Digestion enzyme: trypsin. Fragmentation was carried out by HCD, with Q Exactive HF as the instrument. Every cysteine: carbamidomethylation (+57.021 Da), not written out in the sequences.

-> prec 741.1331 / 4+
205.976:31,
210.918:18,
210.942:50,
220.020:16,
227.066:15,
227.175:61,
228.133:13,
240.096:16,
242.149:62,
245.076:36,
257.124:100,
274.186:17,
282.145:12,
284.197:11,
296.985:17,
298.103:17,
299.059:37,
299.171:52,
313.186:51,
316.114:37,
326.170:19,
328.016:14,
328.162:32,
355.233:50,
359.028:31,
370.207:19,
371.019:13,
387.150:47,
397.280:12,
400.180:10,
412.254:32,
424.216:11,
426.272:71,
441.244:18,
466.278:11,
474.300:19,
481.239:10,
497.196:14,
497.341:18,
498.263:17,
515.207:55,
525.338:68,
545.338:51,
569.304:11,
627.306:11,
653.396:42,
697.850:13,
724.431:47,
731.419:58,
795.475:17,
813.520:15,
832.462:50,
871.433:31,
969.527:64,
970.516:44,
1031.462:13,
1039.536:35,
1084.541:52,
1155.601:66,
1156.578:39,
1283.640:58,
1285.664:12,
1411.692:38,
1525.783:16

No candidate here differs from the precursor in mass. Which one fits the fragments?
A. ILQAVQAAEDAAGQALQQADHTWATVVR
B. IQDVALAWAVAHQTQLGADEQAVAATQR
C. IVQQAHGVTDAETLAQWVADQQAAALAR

A, which is ILQAVQAAEDAAGQALQQADHTWATVVR. Per candidate, the matched b and y ions number 18 for A, 1 for B and 0 for C.

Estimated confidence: 99%
Fragment assignments:
227.066: internal-ED-H2O
227.175: b2
228.133: internal-VQ
242.149: internal-LQ
245.076: internal-ED
257.124: internal-QQ
274.186: y2
298.103: internal-AED-H2O
299.171: internal-QAV
313.186: internal-LQA
316.114: internal-AED
328.162: internal-QQA
355.233: b3
370.207: internal-LQQ
387.150: internal-AAED
400.180: internal-QAAE
412.254: internal-LQAV
426.272: b4
441.244: internal-QALQ
474.300: y4
497.341: a5
525.338: b5
545.338: y5
653.396: b6
697.850: y12-NH3 2+
724.431: b7
731.419: y6
795.475: b8
832.462: y7
969.527: y8
1039.536: b10
1084.541: y9
1155.601: y10
1283.640: y11
1411.692: y12